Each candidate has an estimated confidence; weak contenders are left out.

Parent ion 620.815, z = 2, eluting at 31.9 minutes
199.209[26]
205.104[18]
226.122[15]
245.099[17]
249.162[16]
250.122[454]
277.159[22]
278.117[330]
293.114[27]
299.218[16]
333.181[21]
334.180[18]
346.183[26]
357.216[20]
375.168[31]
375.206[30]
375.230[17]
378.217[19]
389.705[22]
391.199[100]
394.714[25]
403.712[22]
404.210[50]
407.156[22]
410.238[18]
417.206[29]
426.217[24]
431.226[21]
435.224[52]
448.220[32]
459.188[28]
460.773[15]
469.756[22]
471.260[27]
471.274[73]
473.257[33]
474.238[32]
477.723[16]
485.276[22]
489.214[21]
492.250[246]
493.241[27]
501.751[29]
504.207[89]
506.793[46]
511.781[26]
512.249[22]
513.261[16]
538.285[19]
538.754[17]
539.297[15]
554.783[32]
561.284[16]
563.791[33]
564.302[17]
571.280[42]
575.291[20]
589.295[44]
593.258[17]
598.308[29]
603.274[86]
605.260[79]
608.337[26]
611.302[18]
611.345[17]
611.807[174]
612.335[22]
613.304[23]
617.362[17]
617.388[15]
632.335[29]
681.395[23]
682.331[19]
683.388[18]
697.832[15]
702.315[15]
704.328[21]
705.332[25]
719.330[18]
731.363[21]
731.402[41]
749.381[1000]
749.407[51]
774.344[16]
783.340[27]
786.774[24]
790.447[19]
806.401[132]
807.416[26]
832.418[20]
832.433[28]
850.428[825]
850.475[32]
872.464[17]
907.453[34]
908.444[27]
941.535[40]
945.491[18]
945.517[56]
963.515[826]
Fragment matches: 749.381 = y6, 963.515 = y8, 850.428 = y7, 250.122 = a2, 278.117 = b2, 492.250 = b4, 611.807 = precursor-H2O 2+, 391.199 = b3, 504.207 = int. PNYE, 603.274 = int. PNYEV, 945.517 = y8-H2O, 589.295 = b5, 571.280 = b5-H2O, 473.257 = y8-H2O 2+, 563.791 = y9 2+, 474.238 = b4-H2O, 554.783 = y9-H2O 2+, 375.168 = int. PNY, 417.206 = y7-NH3 2+, 293.114 = int. YE, 407.156 = int. NYE, 731.363 = y6-H2O, 357.216 = y3-H2O, 832.418 = y7-H2O, 538.285 = y4, 375.230 = y3
Hits: {"[+57.0215]-GYLTPNYEVK": "fairly confident, 85%"}
Modified residues: carbamidomethylation on the N-terminus
Monoisotopic mass: 1239.6136 Da
Matched intensity: 70%
Bond coverage: 7 of 9
Protein: Peptidoglycan recognition protein 1 (PGLYRP1, Q8SPP7)
Precursor neutral mass: 1239.615 Da
Order not fixed by the main ion series: E8-K10

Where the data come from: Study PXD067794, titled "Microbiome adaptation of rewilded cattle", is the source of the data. The sample was taken from Bos taurus. The study examines the gut microbiome of a herd of rewilded cattle foraging on forest plants, grasses and seaweeds, using metagenomics, metaproteomics and plant DNA sequencing. Faecal samples from one collection period were analysed by metaproteomics to see which forages are digested and how microbial functions look. Proteins were digested with trypsin. The mass spectrometer was timsTOF Pro.